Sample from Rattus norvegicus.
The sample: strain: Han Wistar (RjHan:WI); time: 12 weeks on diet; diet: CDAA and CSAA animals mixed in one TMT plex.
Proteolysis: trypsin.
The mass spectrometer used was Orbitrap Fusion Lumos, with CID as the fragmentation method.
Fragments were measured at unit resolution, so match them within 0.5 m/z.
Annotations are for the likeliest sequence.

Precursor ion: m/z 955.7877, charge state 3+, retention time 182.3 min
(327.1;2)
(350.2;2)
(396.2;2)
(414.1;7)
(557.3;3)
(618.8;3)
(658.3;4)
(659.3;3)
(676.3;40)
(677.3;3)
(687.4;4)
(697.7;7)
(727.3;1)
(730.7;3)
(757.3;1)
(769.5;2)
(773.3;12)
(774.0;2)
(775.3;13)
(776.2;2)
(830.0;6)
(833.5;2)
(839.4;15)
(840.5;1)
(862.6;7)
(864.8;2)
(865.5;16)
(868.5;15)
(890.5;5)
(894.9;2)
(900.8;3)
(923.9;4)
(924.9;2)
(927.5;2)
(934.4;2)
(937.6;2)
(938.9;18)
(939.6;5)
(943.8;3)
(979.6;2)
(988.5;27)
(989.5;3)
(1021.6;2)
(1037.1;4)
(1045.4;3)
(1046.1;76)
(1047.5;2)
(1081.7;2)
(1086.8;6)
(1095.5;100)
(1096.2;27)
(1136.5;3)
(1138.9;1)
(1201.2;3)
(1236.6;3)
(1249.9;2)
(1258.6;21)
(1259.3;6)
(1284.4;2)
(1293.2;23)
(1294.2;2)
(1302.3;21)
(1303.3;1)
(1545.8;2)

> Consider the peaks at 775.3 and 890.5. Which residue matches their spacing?
The observed gap, 115.2, agrees with the residue mass of aspartate (D), 115.0.

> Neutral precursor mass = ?
A neutral mass of 2864.341 Da follows from (m/z − 1.00728) × 3.

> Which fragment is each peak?
b_8 2+ = 618.8; y_6-H2O = 658.3; y_6 = 676.3; y_6 M+1 = 677.3; b_9 2+ = 687.4; b_11 2+ = 773.3; y_7 = 775.3; y_7 M+1 = 776.2; b_12 2+ = 830.0; b_20 3+ = 839.4; b_13 2+ = 865.5; b_21 3+ = 868.5; y_8 = 890.5; b_14 2+ = 938.9; b_15 2+ = 988.5; b_16-H2O 2+ = 1037.1; b_16 2+ = 1046.1; b_17-H2O 2+ = 1086.8; b_17 2+ = 1095.5; y_10 = 1136.5; b_19 2+ = 1201.2; b_8 = 1236.6; b_20 2+ = 1258.6; b_21-H2O 2+ = 1293.2; b_21 2+ = 1302.3; b_11 = 1545.8

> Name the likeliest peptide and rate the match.
[TMT6plex]-ETEYNVRDHGDLAFVDVPNDSPF
Probability correct: 0.99